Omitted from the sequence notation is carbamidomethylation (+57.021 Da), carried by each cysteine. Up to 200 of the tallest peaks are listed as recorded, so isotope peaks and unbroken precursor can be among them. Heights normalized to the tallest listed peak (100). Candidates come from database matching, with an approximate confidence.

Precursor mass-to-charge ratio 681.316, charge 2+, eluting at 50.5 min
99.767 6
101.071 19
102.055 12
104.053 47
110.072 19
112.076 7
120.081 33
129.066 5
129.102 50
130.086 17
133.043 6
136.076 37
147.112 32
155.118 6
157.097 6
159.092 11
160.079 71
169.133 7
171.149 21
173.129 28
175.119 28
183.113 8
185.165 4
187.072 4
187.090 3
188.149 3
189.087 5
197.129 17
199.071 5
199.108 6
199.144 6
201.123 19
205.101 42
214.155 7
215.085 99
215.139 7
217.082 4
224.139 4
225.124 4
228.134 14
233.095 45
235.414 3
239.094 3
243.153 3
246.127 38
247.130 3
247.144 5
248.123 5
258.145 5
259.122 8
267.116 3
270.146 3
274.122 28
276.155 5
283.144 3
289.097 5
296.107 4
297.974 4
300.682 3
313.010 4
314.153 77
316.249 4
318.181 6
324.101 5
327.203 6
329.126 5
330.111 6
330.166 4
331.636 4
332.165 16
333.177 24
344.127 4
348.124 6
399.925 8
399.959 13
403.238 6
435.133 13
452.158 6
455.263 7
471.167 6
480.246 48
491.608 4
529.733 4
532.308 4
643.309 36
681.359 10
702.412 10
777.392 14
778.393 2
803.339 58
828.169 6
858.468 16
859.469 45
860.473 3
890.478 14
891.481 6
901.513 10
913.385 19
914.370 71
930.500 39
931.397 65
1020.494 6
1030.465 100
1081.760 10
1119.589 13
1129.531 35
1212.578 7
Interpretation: MTVVQCYFGEK, probability 0.99
Calculated mass: 1360.6155 Da | Explained intensity: 63% | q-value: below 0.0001 | Taxon: Schistosoma mansoni | Neutral mass: 1360.617 Da | Order not fixed by the main ion series: M1-T2
What each peak is: 1030.47 is y8 | 215.09 is b2-H2O | 314.15 is b3-H2O | 914.37 is y7-NH3 | 931.40 is y7 | 803.34 is y6 | 129.10 is y1-H2O | 480.25 is y4 | 104.05 is M immonium | 233.10 is b2 | 205.10 is a2 | 136.08 is Y immonium | 643.31 is y5 | 1129.53 is y9 | 120.08 is F immonium | 147.11 is y1 | 173.13 is internal-TV-CO | 333.18 is y3 | 171.15 is internal-VV-CO | 913.39 is y7-H2O | 201.12 is internal-TV | 101.07 is Q immonium | 130.09 is y1-NH3 | 332.17 is b3 | 228.13 is internal-VQ | 102.06 is E immonium | 183.11 is internal-TV-H2O | 1212.58 is y10-H2O | 133.04 is C(cam) immonium | 452.16 is internal-QCY | 471.17 is internal-CYF | 327.20 is internal-VVQ | 199.14 is internal-VV | 289.10 is internal-QC | 258.15 is y2-H2O | 324.10 is internal-CY | 276.16 is y2 | 296.11 is internal-CY-CO | 187.07 is internal-GE

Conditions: The sample was obtained from Schistosoma mansoni. Sample details: material: esophageal fragment; time: adult, 45 days after mouse infection. The proteins were cleaved with trypsin.